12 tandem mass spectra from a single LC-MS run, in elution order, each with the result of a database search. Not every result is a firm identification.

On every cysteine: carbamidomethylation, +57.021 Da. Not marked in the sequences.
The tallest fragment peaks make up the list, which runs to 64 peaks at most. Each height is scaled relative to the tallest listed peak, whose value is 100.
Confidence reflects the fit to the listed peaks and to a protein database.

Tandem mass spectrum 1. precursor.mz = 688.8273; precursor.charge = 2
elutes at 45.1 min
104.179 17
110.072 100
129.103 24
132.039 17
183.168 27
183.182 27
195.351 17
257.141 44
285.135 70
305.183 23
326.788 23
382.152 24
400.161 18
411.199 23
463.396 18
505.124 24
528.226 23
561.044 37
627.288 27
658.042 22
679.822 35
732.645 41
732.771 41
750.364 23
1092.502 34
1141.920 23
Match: HFDQVTENTTGK (0.85)
Elemental formula: C58H89N17O22
Monoisotopic mass: 1375.6368 Da
Share of listed intensity explained: 55%
Peak annotations: 305.183 is y3, 750.364 is y7, 1092.502 is y10, 285.135 is b2, 400.161 is b3, 528.226 is b4, 627.288 is b5, 129.103 is y1-H2O, 382.152 is b3-H2O, 257.141 is a2, 679.822 is precursor-H2O^2, 110.072 is Imm-H

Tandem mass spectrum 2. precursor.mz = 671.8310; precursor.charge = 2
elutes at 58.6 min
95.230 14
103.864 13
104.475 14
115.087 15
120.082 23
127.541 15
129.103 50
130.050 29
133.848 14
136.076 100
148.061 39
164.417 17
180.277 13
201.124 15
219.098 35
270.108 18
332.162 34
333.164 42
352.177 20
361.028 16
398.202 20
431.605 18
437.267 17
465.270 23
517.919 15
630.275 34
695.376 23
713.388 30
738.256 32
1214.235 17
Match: TGPAATTLPDGAAAE (0.90)
Elemental formula: C56H91N15O23
Monoisotopic mass: 1341.6412 Da
Share of listed intensity explained: 30%
Peak annotations: 148.061 is y1, 219.098 is y2, 630.275 is y7, 398.202 is b5, 713.388 is b8, 130.050 is y1-H2O, 695.376 is b8-H2O, 270.108 is internal PDG

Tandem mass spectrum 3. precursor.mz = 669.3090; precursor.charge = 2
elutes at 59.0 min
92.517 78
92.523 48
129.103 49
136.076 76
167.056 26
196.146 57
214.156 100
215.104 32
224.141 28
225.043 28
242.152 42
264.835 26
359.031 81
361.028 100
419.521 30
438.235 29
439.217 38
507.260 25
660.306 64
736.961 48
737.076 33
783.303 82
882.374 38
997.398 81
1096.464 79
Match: QIVDVCMESEK (0.90)
Elemental formula: C54H92N14O21S2
Monoisotopic mass: 1336.6003 Da
Share of listed intensity explained: 50%
Peak annotations: 783.303 is y6, 882.374 is y7, 997.398 is y8, 1096.464 is y9, 242.152 is b2, 129.103 is y1-H2O, 224.141 is b2-H2O, 438.235 is b4-H2O, 439.217 is b4-NH3, 214.156 is a2, 660.306 is precursor-H2O^2, 215.104 is internal VD

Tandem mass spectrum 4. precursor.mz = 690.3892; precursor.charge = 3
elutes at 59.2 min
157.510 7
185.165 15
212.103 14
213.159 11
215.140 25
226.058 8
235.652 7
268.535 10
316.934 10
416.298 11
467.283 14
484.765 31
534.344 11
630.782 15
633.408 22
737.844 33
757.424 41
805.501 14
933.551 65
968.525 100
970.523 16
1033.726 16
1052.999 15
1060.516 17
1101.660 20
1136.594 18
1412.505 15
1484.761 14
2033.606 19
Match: VILAHVTAQPAPNPEDLKR (0.90)
Elemental formula: C92H153N27O27
Monoisotopic mass: 2068.1429 Da
Share of listed intensity explained: 63%
Peak annotations: 416.298 is y3, 757.424 is y6, 968.525 is y8, 484.765 is y8^2, 1136.594 is y10, 213.159 is b2, 534.344 is b5, 633.408 is b6, 805.501 is b8, 933.551 is b9, 467.283 is b9^2, 1101.660 is b11, 185.165 is a2, 212.103 is internal PN

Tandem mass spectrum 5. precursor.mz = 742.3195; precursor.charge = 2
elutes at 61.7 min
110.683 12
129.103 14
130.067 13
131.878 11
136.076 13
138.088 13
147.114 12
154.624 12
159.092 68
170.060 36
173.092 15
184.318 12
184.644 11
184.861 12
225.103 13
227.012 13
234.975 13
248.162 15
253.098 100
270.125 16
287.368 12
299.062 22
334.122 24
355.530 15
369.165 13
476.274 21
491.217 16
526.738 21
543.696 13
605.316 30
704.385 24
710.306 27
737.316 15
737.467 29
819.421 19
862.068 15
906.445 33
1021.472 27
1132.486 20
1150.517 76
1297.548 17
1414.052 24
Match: WM(+15.99)EDSDVEDLTK (0.99)
Elemental formula: C62H94N14O26S
Monoisotopic mass: 1482.6184 Da
Share of listed intensity explained: 42%
Peak annotations: 147.114 is y1, 248.162 is y2, 476.274 is y4, 605.316 is y5, 704.385 is y6, 819.421 is y7, 906.445 is y8, 1021.472 is y9, 1150.517 is y10, 1297.548 is y11, 334.122 is b2, 129.103 is y1-H2O, 270.125 is b2-CH4SO, 159.092 is Imm-W

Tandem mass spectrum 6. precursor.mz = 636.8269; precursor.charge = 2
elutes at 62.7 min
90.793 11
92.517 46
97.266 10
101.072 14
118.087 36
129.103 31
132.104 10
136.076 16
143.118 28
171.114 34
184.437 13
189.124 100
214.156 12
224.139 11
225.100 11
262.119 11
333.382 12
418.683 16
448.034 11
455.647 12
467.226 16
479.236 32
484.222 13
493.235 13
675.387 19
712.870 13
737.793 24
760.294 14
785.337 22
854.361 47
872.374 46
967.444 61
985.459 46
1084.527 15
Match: SGVSHSETSLVAV (0.90)
Elemental formula: C53H89N15O21
Monoisotopic mass: 1271.6357 Da
Share of listed intensity explained: 54%
Peak annotations: 118.087 is y1, 189.124 is y2, 785.337 is b8, 872.374 is b9, 985.459 is b10, 493.235 is b10^2, 1084.527 is b11, 171.114 is y2-H2O, 854.361 is b9-H2O, 967.444 is b10-H2O, 484.222 is b10-H2O^2, 225.100 is internal SH

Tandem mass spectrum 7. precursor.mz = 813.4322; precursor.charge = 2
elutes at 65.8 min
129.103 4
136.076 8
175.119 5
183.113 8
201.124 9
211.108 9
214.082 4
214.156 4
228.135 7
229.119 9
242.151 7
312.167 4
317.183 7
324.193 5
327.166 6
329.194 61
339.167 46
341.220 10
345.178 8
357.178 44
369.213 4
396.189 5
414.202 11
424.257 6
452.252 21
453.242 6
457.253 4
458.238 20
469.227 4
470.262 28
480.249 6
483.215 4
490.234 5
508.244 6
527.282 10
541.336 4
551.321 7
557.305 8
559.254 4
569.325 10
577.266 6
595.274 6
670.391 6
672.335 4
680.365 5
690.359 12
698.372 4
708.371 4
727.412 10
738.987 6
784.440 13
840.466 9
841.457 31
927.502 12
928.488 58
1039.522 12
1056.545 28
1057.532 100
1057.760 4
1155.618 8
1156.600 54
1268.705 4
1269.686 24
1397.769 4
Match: EVGALVFDIGSYTVR (0.90)
Elemental formula: C74H116N18O23
Monoisotopic mass: 1624.8461 Da
Share of listed intensity explained: 48%
Peak annotations: 175.119 is y1, 1057.532 is y9, 1156.600 is y10, 1269.686 is y11, 229.119 is b2, 357.178 is b4, 470.262 is b5, 569.325 is b6, 1039.522 is y9-H2O, 211.108 is b2-H2O, 339.167 is b4-H2O, 452.252 is b5-H2O, 551.321 is b6-H2O, 201.124 is a2, 541.336 is a6, 228.135 is internal VGA, 242.151 is internal GAL, 341.220 is internal VGAL, 136.076 is Imm-Y

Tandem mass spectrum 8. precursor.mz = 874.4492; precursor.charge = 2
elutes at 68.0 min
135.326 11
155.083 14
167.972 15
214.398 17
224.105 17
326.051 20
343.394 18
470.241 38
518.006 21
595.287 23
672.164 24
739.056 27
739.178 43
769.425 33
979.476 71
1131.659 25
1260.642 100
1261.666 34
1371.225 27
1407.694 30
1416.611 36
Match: GPSVFPLAPSSKSTSGGTA (0.60)
Peak annotations: 979.476 is y11, 1260.642 is y14, 1407.694 is y15, 155.083 is b2, 769.425 is b8, 224.105 is b3-H2O, 470.241 is b5-H2O

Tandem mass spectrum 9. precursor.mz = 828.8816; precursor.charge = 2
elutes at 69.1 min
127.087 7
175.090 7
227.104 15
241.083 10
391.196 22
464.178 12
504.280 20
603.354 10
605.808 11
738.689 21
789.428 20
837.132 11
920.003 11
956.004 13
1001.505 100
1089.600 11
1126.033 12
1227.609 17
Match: EENGPEPDWVLSER (0.90)
Elemental formula: C71H105N19O27
Monoisotopic mass: 1655.7427 Da
Share of listed intensity explained: 65%
Peak annotations: 391.196 is y3, 504.280 is y4, 603.354 is y5, 789.428 is y6, 1001.505 is y8, 1227.609 is y10, 241.083 is b2-H2O, 227.104 is internal PE

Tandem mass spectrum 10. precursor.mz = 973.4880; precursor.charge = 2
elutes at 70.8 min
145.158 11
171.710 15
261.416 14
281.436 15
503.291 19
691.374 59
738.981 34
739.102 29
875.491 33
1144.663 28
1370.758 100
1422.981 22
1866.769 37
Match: ASEQCPEGIVAISTNTLR (0.90)
Elemental formula: C80H136N24O30S
Monoisotopic mass: 1944.9575 Da
Share of listed intensity explained: 58%
Peak annotations: 503.291 is y4, 691.374 is y6, 875.491 is y8, 1144.663 is y11, 1370.758 is y13

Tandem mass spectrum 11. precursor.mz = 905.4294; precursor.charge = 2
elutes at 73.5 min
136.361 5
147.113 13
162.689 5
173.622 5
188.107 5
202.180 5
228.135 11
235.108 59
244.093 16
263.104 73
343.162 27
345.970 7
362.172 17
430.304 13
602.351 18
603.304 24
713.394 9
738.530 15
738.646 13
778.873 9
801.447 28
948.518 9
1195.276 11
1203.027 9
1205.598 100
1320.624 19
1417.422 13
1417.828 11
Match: DFVQDPCFAQGDGLIK (0.99)
Elemental formula: C80H120N20O26S
Monoisotopic mass: 1808.8403 Da
Share of listed intensity explained: 78%
Peak annotations: 147.113 is y1, 430.304 is y4, 602.351 is y6, 801.447 is y8, 948.518 is y9, 1205.598 is y11, 603.304 is y11^2, 1320.624 is y12, 263.104 is b2, 362.172 is b3, 235.108 is a2, 228.135 is internal VQ, 244.093 is internal QD, 343.162 is internal VQD

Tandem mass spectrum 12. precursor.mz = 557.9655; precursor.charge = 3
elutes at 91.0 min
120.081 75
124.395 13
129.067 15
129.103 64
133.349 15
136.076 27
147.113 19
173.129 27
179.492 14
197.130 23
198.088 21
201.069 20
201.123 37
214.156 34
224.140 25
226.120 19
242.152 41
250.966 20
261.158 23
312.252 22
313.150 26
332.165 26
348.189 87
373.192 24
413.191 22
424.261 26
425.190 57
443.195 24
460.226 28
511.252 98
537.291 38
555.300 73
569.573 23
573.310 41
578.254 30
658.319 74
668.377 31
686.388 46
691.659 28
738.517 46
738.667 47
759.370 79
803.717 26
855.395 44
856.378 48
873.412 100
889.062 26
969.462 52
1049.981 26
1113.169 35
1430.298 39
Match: QLMSLIINTFYSNK (0.99)
Elemental formula: C76H122N18O22S
Monoisotopic mass: 1670.8702 Da
Share of listed intensity explained: 65%
Peak annotations: 147.113 is y1, 261.158 is y2, 348.189 is y3, 511.252 is y4, 658.319 is y5, 759.370 is y6, 873.412 is y7, 242.152 is b2, 373.192 is b3, 460.226 is b4, 573.310 is b5, 686.388 is b6, 129.103 is y1-H2O, 855.395 is y7-H2O, 856.378 is y7-NH3, 969.462 is y8-NH3, 224.140 is b2-H2O, 443.195 is b4-NH3, 555.300 is b5-H2O, 668.377 is b6-H2O, 214.156 is a2, 173.129 is internal SL-CO, 201.123 is internal SL, 332.165 is internal LMS, 120.081 is Imm-F, 136.076 is Imm-Y

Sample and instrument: Recorded for this sample: organism: Schmidingerella; strain: SPMC 176; material: shells; medium: artificial seawater with f/2 medium, fed Heterocapsa triquetra and Isochrysis galbana; extract: proteinase K then trypsin digest. The proteins were cleaved with trypsin. Note that the data were acquired on Q Exactive with HCD fragmentation.